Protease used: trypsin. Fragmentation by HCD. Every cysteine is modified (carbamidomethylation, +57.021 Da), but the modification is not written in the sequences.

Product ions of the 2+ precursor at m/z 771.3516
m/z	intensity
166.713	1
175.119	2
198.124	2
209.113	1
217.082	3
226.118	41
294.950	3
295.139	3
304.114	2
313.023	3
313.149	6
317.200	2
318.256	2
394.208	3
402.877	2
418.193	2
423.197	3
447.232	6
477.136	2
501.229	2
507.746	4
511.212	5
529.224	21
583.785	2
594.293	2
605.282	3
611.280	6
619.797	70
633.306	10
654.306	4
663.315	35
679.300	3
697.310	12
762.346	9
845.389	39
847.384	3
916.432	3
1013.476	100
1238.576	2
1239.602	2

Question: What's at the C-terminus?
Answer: Arginine [R].

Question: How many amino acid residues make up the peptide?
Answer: 14 residues long.

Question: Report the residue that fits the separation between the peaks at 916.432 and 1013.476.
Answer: The residue matching the gap of 97.044 is proline (P), residue mass 97.053.

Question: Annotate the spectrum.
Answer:
175.12  y1
198.12  PQ-CO internal
217.08  b2
226.12  PQ internal
295.14  SPQ-H2O internal
304.11  b3
313.15  SPQ internal
394.21  PQPA internal
423.20  y7++
447.23  y4
501.23  a5
511.21  b5-H2O
529.22  b5
611.28  y11-NH3++
619.80  y11++
633.31  y5
654.31  y12-H2O++
663.32  y12++
679.30  b7-H2O
697.31  b7
762.35  precursor-H2O++
845.39  y7
916.43  y8
1013.48  y9
1238.58  y11

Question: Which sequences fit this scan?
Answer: SESPQPAPDWGSQR (confident)